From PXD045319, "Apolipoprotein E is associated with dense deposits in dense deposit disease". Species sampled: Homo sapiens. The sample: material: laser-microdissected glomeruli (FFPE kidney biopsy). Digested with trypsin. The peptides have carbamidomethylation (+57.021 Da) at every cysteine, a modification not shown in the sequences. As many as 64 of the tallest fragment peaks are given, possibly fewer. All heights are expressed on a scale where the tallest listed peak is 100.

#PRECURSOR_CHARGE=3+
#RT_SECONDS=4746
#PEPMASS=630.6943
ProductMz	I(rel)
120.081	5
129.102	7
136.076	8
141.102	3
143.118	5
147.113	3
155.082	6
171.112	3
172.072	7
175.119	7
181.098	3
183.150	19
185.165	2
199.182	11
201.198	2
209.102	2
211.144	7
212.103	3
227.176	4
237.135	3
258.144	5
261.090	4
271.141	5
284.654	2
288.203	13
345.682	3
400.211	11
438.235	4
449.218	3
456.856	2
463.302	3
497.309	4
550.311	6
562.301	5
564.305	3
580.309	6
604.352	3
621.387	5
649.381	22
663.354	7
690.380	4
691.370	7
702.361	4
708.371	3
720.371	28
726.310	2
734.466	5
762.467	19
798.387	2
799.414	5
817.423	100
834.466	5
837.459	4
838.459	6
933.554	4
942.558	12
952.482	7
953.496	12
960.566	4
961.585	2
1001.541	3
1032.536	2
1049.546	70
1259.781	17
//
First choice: no confident match
Measured neutral mass: 1889.061 Da